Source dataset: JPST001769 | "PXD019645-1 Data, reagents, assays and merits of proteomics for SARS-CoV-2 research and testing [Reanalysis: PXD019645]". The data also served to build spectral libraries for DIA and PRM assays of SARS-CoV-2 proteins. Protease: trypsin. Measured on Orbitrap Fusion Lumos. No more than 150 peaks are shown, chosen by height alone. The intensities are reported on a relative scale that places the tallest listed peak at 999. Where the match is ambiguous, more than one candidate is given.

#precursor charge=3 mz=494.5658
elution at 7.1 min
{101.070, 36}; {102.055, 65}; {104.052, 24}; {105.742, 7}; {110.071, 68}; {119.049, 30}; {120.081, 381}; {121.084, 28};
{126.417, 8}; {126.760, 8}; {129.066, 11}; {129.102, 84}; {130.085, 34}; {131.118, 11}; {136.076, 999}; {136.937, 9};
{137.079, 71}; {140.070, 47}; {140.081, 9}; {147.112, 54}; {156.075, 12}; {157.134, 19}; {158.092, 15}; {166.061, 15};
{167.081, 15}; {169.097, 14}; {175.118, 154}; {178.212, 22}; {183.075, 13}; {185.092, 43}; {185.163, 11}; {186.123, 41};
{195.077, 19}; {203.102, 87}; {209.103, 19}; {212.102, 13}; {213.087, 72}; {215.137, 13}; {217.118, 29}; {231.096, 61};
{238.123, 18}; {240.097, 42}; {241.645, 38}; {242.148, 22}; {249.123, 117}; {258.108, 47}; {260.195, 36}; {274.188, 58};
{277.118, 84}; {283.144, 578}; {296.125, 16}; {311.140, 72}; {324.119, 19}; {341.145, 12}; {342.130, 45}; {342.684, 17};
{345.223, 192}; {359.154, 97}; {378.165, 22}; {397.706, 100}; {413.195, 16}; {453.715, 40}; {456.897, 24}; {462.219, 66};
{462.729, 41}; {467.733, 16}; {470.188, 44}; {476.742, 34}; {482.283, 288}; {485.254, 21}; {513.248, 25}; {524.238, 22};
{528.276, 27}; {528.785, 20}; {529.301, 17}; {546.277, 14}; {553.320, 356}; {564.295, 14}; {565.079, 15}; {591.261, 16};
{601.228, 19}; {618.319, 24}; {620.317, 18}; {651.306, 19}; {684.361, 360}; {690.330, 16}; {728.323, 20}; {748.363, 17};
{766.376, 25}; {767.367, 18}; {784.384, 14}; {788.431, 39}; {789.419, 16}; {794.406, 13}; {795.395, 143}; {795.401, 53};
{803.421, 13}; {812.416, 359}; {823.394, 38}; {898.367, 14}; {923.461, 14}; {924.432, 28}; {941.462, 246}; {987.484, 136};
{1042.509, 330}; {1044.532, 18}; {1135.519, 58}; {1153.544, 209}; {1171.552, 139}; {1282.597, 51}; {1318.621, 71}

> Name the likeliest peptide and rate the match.
YFETEQMAHAVR (prob. 0.99)

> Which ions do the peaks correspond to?
175.12 (y1), 274.19 (y2), 345.22 (y3), 482.28 (y4), 241.65 (y4^2), 553.32 (y5), 684.36 (y6), 342.68 (y6^2), 812.42 (y7), 941.46 (y8), 1042.51 (y9), 1171.55 (y10), 1318.62 (y11), 311.14 (b2), 158.09 (y1-17), 795.40 (y7-17), 924.43 (y8-17), 513.25 (y9-17^2), 1153.54 (y10-18), 651.31 (y11-17^2), 283.14 (a2), 203.10 (ET-28 internal), 209.10 (AH internal), 213.09 (ET-18 internal), 231.10 (ET internal), 240.10 (EQ-18 internal), 249.12 (FE-28 internal), 258.11 (EQ internal), 277.12 (FE internal), 341.15 (TEQ-18 internal), 359.15 (TEQ internal), 378.17 (FET internal), 101.07 (imm(Q)), 102.06 (imm(E)), 104.05 (imm(M)), 110.07 (imm(H)), 120.08 (imm(F)), 136.08 (imm(Y)), 121.08 (imm(F) M+1), 137.08 (imm(Y) M+1), 242.15 (y4^2 M+1)

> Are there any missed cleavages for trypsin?
Count: 0.

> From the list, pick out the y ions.
y1, y2, y3, y4, y5, y6, y7, y8, y9, y10 and y11.